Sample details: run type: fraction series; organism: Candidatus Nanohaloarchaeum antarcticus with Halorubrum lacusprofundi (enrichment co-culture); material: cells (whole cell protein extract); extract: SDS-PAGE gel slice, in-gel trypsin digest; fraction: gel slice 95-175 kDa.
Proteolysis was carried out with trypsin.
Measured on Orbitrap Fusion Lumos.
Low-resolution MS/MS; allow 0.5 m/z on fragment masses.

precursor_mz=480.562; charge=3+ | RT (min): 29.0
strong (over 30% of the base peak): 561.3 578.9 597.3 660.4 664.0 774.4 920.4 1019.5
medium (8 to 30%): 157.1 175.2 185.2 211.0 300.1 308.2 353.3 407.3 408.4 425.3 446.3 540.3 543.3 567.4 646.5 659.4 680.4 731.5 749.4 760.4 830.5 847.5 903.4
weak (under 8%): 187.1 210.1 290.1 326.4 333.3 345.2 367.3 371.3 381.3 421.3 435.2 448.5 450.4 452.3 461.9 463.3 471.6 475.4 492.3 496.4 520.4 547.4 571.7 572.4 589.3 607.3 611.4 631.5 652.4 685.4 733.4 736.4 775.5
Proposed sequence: IGLHVC[Carbamidomethyl]YGDYSR
Probability correct: 99%
Chemical formula: C63H94N18O19S
Intensity explained: 39%
Cleavages seen: 9 of 11
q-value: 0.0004
Stretches of unproven order: G2-L3, Y10-S11
Assignments: y1 at 175.2; y3 at 425.3; y4 at 540.3; y5 at 597.3; y6 at 760.4; y7 at 920.4; y8 at 1019.5; y9(2+) at 578.9; y11(2+) at 664.0; b4 at 421.3; b5 at 520.4; b6 at 680.4; y1-18 at 157.1; y3-18 at 407.3; y7-17 at 903.4; a5 at 492.3